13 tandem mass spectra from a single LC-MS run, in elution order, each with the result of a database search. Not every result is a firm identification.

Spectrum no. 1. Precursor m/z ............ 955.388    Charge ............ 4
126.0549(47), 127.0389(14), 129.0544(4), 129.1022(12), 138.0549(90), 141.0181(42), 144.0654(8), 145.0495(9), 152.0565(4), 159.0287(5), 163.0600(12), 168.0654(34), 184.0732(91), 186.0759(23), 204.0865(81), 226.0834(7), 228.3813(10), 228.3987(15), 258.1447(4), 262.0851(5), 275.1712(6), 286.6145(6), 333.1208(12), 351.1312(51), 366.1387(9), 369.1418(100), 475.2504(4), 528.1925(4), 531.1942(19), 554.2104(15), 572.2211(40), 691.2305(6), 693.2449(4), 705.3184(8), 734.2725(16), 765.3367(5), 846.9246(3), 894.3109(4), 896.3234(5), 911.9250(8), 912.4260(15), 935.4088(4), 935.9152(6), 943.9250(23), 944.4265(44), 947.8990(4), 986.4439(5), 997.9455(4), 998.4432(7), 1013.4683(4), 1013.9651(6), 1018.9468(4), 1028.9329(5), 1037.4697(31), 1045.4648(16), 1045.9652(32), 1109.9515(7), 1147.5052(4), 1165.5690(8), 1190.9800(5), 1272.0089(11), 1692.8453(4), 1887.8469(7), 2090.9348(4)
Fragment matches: 138.0549 HexNAc fragment, 204.0865 HexNAc, 944.4265 Y0(2+)+i, 168.0654 HexNAc-2H2O, 1045.9652 Y1(2+)+i, 1037.4697 y9, 943.9250 Y0(2+), 186.0759 HexNAc-H2O, 1045.4648 Y1(2+), 129.1022 y1-H2O, 366.1387 HexHexNAc, 1165.5690 y10, 144.0654 HexNAc fragment, 275.1712 y2, 262.0851 b2, 258.1447 y2-NH3, 475.2504 y4, 528.1925 Hex2HexNAc
Possible sequences:
1) NM[Oxidation]TEMVKPC[Carbamidomethyl]FSAAEQK carrying about 1931 Da of N-glycan of unsettled composition, taking the precursor as the M+1 isotope peak (90%)

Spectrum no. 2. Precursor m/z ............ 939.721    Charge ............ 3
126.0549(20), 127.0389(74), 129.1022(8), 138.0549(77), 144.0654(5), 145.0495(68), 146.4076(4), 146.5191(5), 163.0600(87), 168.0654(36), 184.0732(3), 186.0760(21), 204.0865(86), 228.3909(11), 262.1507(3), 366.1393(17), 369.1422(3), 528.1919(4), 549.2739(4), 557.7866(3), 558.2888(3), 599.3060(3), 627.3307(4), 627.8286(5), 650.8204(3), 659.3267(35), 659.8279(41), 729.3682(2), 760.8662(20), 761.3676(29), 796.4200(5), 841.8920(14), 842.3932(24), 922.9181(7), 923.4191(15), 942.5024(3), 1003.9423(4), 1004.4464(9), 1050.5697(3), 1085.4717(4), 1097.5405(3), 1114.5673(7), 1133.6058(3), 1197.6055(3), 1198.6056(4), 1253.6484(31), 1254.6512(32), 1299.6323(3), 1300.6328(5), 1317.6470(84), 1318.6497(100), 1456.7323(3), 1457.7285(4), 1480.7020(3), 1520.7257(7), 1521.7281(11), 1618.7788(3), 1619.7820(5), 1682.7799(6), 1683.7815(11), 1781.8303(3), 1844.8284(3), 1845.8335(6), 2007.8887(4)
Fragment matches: none made
Possible sequences: no reliable match

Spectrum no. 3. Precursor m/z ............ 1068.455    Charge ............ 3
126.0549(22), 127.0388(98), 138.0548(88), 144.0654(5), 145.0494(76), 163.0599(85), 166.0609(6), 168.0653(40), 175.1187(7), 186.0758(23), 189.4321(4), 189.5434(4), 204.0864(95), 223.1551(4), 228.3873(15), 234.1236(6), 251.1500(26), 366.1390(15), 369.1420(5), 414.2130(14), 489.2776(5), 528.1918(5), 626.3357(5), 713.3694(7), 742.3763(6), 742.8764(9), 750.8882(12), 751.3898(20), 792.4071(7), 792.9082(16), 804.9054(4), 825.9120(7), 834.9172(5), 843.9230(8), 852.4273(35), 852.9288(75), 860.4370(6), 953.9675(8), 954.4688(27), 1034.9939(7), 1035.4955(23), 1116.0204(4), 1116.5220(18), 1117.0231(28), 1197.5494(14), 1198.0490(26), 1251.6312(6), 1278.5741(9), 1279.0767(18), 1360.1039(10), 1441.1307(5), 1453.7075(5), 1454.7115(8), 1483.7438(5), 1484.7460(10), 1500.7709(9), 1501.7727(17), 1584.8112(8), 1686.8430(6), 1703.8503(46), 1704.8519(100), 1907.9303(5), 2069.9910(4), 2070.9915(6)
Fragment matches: 204.0864 HexNAc, 138.0548 HexNAc fragment, 1703.8503 Y1, 168.0653 HexNAc-2H2O, 852.4273 Y1(2+), 251.1500 b2, 186.0758 HexNAc-H2O, 751.3898 Y0(2+)+i, 366.1390 HexHexNAc, 414.2130 b3, 750.8882 Y0(2+), 1500.7709 Y0, 953.9675 Y2(2+), 1034.9939 Y3(2+), 175.1187 y1, 713.3694 y6, 860.4370 y7, 144.0654 HexNAc fragment, 626.3357 y5, 528.1918 Hex2HexNAc, 489.2776 y4, 223.1551 a2, 1116.0204 Y4(2+)
Possible sequences:
1) LHYLN[Glycan:HexNAc2Hex8]FSHNSIR (90%)
Formula: C132H207N23O68; Residues the ladder does not order: L1-H2, L4-N5, N9-I11

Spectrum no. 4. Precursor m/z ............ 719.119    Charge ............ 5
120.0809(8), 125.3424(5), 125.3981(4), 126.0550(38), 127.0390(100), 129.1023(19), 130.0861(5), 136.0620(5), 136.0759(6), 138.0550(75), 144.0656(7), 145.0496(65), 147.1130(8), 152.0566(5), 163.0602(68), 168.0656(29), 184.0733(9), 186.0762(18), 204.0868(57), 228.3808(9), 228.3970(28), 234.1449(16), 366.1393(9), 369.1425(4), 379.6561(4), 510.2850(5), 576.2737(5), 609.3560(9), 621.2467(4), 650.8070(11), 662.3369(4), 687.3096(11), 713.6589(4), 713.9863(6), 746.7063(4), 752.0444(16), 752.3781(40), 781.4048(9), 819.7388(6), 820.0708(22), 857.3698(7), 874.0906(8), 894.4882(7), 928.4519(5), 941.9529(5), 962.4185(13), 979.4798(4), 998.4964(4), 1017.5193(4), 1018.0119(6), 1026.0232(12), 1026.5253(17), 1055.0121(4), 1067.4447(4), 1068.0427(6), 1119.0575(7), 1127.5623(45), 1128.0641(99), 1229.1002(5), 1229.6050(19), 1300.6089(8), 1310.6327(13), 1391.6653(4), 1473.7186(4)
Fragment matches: 1128.0641 Y1(2+)+i, 138.0550 HexNAc fragment, 204.0868 HexNAc, 1127.5623 Y1(2+), 752.3781 Y1(3+)+i, 168.0656 HexNAc-2H2O, 129.1023 y1-H2O, 186.0762 HexNAc-H2O, 1026.5253 Y0(2+)+i, 752.0444 Y1(3+), 1026.0232 Y0(2+), 781.4048 b7, 366.1393 HexHexNAc, 609.3560 b5, 120.0809 immonium F, 147.1130 y1, 144.0656 HexNAc fragment, 894.4882 b8, 819.7388 Y2(3+), 510.2850 b4, 130.0861 y1-NH3, 1229.1002 Y2(2+), 662.3369 y6
Possible sequences:
1) KMIHVGDLPFHN[Glycan:HexNAc2Hex7]GTEVEK (90%)
Formula: C149H239N27O72S; Residues the ladder does not order: K1-H4, G6-D7, P9-N12, G13-E17

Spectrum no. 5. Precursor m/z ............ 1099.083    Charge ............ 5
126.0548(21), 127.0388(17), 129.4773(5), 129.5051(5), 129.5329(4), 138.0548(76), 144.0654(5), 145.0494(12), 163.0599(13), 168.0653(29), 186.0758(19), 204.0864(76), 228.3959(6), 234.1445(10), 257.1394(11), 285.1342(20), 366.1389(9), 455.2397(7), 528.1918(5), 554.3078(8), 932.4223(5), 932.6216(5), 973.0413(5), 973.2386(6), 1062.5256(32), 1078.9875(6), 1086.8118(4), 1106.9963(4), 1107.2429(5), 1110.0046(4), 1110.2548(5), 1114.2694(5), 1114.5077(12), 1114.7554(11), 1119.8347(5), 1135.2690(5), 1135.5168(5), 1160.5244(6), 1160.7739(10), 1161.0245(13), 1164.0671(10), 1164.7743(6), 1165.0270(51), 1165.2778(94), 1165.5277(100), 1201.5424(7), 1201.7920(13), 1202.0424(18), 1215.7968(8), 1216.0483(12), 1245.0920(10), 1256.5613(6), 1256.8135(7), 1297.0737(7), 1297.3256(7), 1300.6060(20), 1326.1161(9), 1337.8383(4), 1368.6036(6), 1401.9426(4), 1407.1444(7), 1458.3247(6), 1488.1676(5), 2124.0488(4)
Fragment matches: none made
Possible sequences: no reliable match

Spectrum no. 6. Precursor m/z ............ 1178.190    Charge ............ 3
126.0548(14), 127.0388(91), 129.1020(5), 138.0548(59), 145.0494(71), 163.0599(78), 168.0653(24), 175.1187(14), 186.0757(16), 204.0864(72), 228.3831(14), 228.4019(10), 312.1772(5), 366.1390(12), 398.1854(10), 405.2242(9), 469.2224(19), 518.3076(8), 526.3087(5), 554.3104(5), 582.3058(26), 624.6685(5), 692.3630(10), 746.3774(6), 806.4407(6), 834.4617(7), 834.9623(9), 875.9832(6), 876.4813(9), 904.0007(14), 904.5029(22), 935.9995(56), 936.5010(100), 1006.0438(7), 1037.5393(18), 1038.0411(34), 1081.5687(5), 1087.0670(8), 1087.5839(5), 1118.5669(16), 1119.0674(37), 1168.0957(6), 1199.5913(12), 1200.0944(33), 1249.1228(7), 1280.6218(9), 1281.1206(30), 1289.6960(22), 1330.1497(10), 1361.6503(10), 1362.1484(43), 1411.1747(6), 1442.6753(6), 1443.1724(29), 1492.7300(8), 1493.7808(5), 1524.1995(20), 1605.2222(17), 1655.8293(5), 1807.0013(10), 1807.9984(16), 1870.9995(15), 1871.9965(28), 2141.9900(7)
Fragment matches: 936.5010 Y1(2+)+i, 204.0864 HexNAc, 138.0548 HexNAc fragment, 935.9995 Y1(2+), 1119.0674 Y3(2+)+i, 1038.0411 Y2(2+)+i, 1200.0944 Y4(2+)+i, 1871.9965 Y1+i, 582.3058 b5, 168.0653 HexNAc-2H2O, 469.2224 b4, 1037.5393 Y2(2+), 1118.5669 Y3(2+), 186.0757 HexNAc-H2O, 1870.9995 Y1, 175.1187 y1, 1199.5913 Y4(2+), 366.1390 HexHexNAc, 398.1854 b3, 834.9623 Y0(2+)+i, 405.2242 b4-CH4SO, 1280.6218 Y5(2+), 518.3076 b5-CH4SO, 834.4617 Y0(2+), 312.1772 y2, 554.3104 a5, 526.3087 y4
Possible sequences:
1) M[Oxidation]LHALPHIN[Glycan:HexNAc2Hex9]VTLHR (90%)
Formula: C144H238N26O73S; Residues the ladder does not order: M1-H3, P6-V10, T11-L12

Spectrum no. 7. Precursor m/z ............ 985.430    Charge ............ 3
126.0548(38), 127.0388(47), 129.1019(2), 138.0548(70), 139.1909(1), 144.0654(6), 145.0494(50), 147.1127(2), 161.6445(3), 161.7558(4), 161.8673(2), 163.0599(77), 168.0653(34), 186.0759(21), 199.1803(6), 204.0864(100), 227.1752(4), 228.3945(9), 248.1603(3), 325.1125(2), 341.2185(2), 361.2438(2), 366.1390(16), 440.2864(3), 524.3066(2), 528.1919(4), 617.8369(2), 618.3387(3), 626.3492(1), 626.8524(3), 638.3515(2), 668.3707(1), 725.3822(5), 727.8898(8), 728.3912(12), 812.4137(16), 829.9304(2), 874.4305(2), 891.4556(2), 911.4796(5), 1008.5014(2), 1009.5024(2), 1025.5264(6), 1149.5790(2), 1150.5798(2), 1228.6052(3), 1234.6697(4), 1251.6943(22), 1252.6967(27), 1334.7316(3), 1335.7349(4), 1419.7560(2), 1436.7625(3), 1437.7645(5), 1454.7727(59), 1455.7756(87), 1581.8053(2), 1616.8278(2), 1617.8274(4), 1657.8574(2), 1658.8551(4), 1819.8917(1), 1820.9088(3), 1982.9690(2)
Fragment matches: 204.0864 HexNAc, 1455.7756 Y1+i, 138.0548 HexNAc fragment, 1454.7727 Y1, 168.0653 HexNAc-2H2O, 1252.6967 Y0+i, 1251.6943 Y0, 186.0759 HexNAc-H2O, 366.1390 HexHexNAc, 812.4137 y7, 728.3912 b7, 727.8898 Y1(2+), 199.1803 a2, 144.0654 HexNAc fragment, 1025.5264 y9, 911.4796 y8, 725.3822 y6, 1658.8551 Y2+i, 528.1919 Hex2HexNAc, 227.1752 b2, 440.2864 b4, 248.1603 y2, 1657.8574 Y2, 341.2185 b3, 524.3066 y4, 891.4556 b8, 361.2438 y3, 638.3515 y5, 1009.5024 y9-NH3+i, 147.1127 y1, 874.4305 b8-NH3, 1008.5014 y9-NH3, 129.1019 y1-H2O, 626.3492 Y0(2+), 1819.8917 Y3
Possible sequences:
1) LLN[Glycan:HexNAc2Hex8]VSSNYLTK (90%)
Formula: C120H200N16O68; Residues the ladder does not order: none

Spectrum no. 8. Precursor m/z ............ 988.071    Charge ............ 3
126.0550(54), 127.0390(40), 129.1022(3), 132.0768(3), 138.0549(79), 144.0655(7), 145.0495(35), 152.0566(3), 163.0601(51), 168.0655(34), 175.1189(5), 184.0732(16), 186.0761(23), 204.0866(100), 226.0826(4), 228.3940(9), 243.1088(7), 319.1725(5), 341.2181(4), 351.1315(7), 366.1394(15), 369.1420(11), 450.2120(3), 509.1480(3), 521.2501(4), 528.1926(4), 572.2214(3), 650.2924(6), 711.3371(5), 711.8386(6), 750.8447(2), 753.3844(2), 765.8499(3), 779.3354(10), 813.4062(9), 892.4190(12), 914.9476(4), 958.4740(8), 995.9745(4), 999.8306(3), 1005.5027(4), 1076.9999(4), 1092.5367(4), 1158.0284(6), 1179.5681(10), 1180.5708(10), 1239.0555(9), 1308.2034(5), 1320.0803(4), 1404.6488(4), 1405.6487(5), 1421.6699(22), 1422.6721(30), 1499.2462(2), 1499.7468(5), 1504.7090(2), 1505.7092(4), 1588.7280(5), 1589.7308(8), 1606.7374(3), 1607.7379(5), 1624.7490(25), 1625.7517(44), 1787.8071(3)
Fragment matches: 204.0866 HexNAc, 138.0549 HexNAc fragment, 1625.7517 Y1+i, 168.0655 HexNAc-2H2O, 1422.6721 Y0+i, 1624.7490 Y1, 186.0761 HexNAc-H2O, 1421.6699 Y0, 366.1394 HexHexNAc, 892.4190 y8, 1180.5708 y11+i, 779.3354 y7, 1179.5681 y11, 144.0655 HexNAc fragment, 243.1088 b2, 711.8386 Y0(2+)+i, 650.2924 y6, 319.1725 y3, 175.1189 y1, 711.3371 Y0(2+), 521.2501 y5, 1092.5367 y10, 226.0826 b2-NH3, 1005.5027 y9, 528.1926 Hex2HexNAc, 450.2120 y4
Possible sequences:
1) N[Glycan:HexNAc2Hex7]QSSILEEAMGSR (90%)
Formula: C114H192N20O68S; Residues the ladder does not order: N1-Q2, G11-S12

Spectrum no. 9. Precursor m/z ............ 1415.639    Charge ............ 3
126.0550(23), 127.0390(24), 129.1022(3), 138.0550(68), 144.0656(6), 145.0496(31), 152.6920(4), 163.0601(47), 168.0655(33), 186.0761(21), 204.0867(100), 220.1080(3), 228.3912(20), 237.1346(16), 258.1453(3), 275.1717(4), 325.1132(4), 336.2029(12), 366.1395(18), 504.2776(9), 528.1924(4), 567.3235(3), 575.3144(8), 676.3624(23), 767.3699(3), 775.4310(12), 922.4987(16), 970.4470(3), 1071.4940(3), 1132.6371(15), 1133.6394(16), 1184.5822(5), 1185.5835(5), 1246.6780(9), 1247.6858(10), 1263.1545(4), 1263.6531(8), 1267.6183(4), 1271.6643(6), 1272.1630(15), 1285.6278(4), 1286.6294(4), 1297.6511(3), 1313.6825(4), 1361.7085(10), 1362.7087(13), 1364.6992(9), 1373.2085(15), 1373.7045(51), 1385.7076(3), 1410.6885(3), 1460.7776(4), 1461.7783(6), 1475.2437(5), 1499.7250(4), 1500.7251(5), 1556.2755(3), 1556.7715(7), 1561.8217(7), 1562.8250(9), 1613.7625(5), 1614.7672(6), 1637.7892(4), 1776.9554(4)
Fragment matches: 204.0867 HexNAc, 138.0550 HexNAc fragment, 168.0655 HexNAc-2H2O, 676.3624 y6, 186.0761 HexNAc-H2O, 366.1395 HexHexNAc, 237.1346 b2, 922.4987 y8, 1133.6394 y10+i, 1272.1630 Y0(2+)+i, 1132.6371 y10, 1373.2085 Y1(2+), 1362.7087 y12+i, 775.4310 y7, 336.2029 b3, 1361.7085 y12, 1247.6858 y11+i, 1246.6780 y11, 1562.8250 y14+i, 504.2776 y4, 575.3144 y5, 1561.8217 y14, 144.0656 HexNAc fragment, 1461.7783 y13+i, 1271.6643 Y0(2+), 1460.7776 y13, 528.1924 Hex2HexNAc, 275.1717 y2, 767.3699 b7, 129.1022 y1-H2O, 1410.6885 b13, 258.1453 y2-NH3
Possible sequences:
1) VHVSTN[Glycan:HexNAc2Hex8]ETLTVDNPIFVTATQQK (90%)
Formula: C175H286N32O88; Residues the ladder does not order: V1-H2, S4-E7, T8-L9, P14-I15, T20-Q21, Q22-K23

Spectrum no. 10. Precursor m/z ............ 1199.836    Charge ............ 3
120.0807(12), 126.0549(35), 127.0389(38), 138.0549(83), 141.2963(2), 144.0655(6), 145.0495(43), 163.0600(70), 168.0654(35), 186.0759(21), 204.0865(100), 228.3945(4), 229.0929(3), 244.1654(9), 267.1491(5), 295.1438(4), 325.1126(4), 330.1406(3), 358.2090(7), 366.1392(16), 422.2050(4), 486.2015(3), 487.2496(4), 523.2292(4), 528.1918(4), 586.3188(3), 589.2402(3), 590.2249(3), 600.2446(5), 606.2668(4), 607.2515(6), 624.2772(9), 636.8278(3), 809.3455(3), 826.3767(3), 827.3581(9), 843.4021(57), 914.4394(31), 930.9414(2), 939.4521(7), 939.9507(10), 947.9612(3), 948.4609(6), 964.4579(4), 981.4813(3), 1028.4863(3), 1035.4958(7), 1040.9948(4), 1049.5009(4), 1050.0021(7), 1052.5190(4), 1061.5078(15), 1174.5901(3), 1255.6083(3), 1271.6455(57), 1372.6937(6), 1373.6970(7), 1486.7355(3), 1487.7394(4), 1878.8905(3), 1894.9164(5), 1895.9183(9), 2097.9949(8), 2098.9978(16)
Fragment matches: 204.0865 HexNAc, 138.0549 HexNAc fragment, 1271.6455 y11, 843.4021 y7, 168.0654 HexNAc-2H2O, 914.4394 y8, 186.0759 HexNAc-H2O, 366.1392 HexHexNAc, 2098.9978 Y1+i, 1061.5078 y9, 120.0807 immonium F, 1895.9183 Y0+i, 244.1654 y2, 624.2772 b5, 2097.9949 Y1, 1050.0021 Y1(2+)+i, 358.2090 y3, 1035.4958 b9-NH3, 1373.6970 y12+i, 144.0655 HexNAc fragment, 607.2515 b5-NH3, 948.4609 Y0(2+)+i, 1372.6937 y12, 267.1491 a2, 1894.9164 Y0, 600.2446 internal PC[Carbamidomethyl]VEN, 422.2050 y7(2+), 964.4579 b8-NH3, 523.2292 b4, 487.2496 y4, 606.2668 b5-H2O, 1052.5190 b9, 528.1918 Hex2HexNAc, 295.1438 b2, 1049.5009 Y1(2+), 1487.7394 y13+i, 1486.7355 y13, 981.4813 b8, 1174.5901 y10, 826.3767 y7-NH3, 947.9612 Y0(2+), 486.2015 internal PC[Carbamidomethyl]VE, 586.3188 y5, 229.0929 internal NN, 330.1406 internal NNT
Possible sequences:
1) FFN[Glycan:HexNAc2Hex8]NTPLFAPC[Carbamidomethyl]VENPK (90%)
Formula: C152H233N23O74S; Residues the ladder does not order: P10-C11, P15-K16

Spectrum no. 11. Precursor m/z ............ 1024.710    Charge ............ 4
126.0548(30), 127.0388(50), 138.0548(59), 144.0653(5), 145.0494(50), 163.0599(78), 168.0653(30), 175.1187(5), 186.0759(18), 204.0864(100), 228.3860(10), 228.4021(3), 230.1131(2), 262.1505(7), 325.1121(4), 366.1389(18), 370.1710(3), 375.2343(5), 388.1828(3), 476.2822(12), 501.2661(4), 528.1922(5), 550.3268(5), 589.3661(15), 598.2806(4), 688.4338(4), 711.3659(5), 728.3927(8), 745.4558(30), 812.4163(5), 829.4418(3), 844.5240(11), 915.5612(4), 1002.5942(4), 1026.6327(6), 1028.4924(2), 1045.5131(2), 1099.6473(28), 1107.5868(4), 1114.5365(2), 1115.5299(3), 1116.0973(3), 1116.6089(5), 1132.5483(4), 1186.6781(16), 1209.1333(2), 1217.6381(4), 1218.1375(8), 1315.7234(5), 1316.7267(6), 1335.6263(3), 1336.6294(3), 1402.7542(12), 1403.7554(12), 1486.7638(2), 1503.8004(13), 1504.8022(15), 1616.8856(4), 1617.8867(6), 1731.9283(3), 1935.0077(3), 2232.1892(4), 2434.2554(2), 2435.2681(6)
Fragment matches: 204.0864 HexNAc, 138.0548 HexNAc fragment, 168.0653 HexNAc-2H2O, 745.4558 y7, 1099.6473 y11, 366.1389 HexHexNAc, 186.0759 HexNAc-H2O, 1186.6781 y12, 1504.8022 y15+i, 589.3661 y5, 1503.8004 y15, 1403.7554 y14+i, 476.2822 y4, 1402.7542 y14, 844.5240 y8, 728.3927 b7, 1218.1375 Y1(2+)+i, 262.1505 y2, 1316.7267 y13+i, 1617.8867 y16+i, 2435.2681 Y1+i, 550.3268 y11(2+), 144.0653 HexNAc fragment, 1315.7234 y13, 1116.6089 Y0(2+)+i, 528.1922 Hex2HexNAc, 375.2343 y3, 812.4163 b8-NH3, 711.3659 b7-NH3, 175.1187 y1, 1217.6381 Y1(2+), 1132.5483 b11, 915.5612 y9, 1002.5942 y10, 598.2806 b6-NH3, 501.2661 b5, 1616.8856 y16, 688.4338 y6, 829.4418 b8, 1115.5299 b11-NH3, 1116.0973 Y0(2+), 370.1710 b4-H2O, 388.1828 b4, 1028.4924 b10-NH3, 2434.2554 Y1, 230.1131 internal TQ, 1114.5365 b11-H2O, 1045.5131 b10
Possible sequences:
1) SATQLN[Glycan:HexNAc2Hex9]LTSESPSAVGVLTLSR (90%)
Formula: C164H279N29O90; Residues the ladder does not order: S1-Q4

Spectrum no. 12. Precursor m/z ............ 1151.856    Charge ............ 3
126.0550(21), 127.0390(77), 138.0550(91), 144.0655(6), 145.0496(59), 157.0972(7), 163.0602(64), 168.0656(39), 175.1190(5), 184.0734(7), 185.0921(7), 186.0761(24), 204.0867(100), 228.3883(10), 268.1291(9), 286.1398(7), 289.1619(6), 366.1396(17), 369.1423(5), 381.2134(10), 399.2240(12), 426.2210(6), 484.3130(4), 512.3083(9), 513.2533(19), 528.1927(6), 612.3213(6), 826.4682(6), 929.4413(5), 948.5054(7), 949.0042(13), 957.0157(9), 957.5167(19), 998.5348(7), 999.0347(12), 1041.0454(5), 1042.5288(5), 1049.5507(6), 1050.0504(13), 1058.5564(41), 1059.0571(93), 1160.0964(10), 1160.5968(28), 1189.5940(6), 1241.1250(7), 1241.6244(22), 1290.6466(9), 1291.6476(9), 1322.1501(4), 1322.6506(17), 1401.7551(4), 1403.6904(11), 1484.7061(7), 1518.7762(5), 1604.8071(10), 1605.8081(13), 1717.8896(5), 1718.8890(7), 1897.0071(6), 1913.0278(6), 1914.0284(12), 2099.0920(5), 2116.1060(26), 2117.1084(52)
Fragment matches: 204.0867 HexNAc, 1059.0571 Y1(2+)+i, 138.0550 HexNAc fragment, 2117.1084 Y1+i, 1058.5564 Y1(2+), 168.0656 HexNAc-2H2O, 2116.1060 Y1, 186.0761 HexNAc-H2O, 513.2533 y4, 957.5167 Y0(2+)+i, 366.1396 HexHexNAc, 399.2240 b4, 1914.0284 Y0+i, 381.2134 b4-H2O, 1160.0964 Y2(2+), 957.0157 Y0(2+), 268.1291 b3-H2O, 512.3083 b5, 157.0972 a2, 1241.1250 Y3(2+), 286.1398 b3, 185.0921 b2, 612.3213 y5, 426.2210 y3, 826.4682 b8, 289.1619 y2, 1913.0278 Y0, 144.0655 HexNAc fragment, 528.1927 Hex2HexNAc, 175.1190 y1, 1322.1501 Y4(2+), 484.3130 a5
Possible sequences:
1) SPTLLSNLTFLNVSHNR and an N-glycan of composition HexNAc2Hex7 (+1540.529 Da), position not fixed by the fragments (90%)

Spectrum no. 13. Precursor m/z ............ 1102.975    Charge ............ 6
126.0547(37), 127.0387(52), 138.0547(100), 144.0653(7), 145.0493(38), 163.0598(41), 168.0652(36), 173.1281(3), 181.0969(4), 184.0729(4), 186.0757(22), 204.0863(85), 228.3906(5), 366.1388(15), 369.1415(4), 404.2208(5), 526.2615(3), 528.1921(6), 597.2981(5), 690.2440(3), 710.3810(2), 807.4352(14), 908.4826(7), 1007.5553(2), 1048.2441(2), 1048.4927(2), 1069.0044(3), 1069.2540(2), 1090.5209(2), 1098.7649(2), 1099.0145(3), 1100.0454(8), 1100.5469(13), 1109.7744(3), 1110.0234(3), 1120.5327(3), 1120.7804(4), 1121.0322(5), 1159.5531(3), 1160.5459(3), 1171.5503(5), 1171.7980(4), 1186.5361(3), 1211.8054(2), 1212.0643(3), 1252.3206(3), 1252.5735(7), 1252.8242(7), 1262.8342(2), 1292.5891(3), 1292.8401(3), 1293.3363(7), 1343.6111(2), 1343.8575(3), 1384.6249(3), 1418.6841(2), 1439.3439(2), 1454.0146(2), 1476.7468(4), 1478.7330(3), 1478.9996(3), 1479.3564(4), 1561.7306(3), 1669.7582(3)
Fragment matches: none made
Possible sequences: no confident match

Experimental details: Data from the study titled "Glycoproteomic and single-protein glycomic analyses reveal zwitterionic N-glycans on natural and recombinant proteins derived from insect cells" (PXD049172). Species in the dataset: Spodoptera frugiperda and Trichoplusia ni. Qualitative glycoproteomic survey of the native N-glycoproteome of insect cell lines used for recombinant protein production, looking for non-human glycan features such as phosphorylcholine and glucuronic acid. Whole-cell tryptic digests were enriched for glycopeptides by ion-pairing HILIC, and individual fractions were analysed by LC-MS/MS. These runs are fractions of a single pooled Sf9 sample. Conditions of this sample: strain: Sf9; material: whole cell lysate; medium: IPL-41 medium without additives; time: 4 days; extract: tryptic glycopeptides, IP-HILIC enriched; fraction: IP-HILIC fraction 35. Enzymatic digestion was performed using trypsin. Mass spectrometer used: Orbitrap Exploris 480.